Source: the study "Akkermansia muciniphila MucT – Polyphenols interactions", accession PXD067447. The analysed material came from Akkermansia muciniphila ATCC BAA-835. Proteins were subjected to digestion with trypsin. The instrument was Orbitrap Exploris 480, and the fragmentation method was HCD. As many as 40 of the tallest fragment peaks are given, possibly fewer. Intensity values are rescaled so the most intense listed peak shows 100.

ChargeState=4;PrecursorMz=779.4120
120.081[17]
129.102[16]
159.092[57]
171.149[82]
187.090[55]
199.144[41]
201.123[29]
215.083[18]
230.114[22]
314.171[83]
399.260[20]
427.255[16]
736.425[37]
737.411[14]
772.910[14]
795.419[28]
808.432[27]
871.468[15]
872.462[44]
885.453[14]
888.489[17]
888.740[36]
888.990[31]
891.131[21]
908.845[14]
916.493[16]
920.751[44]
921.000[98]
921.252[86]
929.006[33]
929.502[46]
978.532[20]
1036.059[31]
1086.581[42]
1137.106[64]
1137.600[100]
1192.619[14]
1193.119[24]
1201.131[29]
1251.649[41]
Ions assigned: 772.91: y13^2; 808.43: y14^2 +A; 872.46: y15^2 +Q; 929.01: y16^2 +I; 978.53: y17^2 +V; 1036.06: y18^2 +D; 1086.58: y19^2 +T; 1137.11: y20^2 +T; 1201.13: y21^2 +Q; 1251.65: y22^2 +T; 199.14: b2 +VV; 314.17: b3 +D; 427.26: b4 +I; 129.10: y1-18; 1192.62: y21-17^2; 171.15: a2; 399.26: a4; 230.11: internal TQ; 159.09: imm W; 929.50: y16^2 13C; 1137.60: y20^2 13C; 1193.12: y21-17^2 13C
Interpretation: VVDIWTQTTDVIQAALYRKLEHNEGSK (prob. 0.99)
Molecular formula: C138H220N38O44
Monoisotopic mass: 3113.6146 Da
Mass error: +1.4 ppm
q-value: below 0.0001
Taxon: Akkermansia muciniphila
Precursor neutral mass: 3113.619 Da
Residues the ladder does not order: A15-K27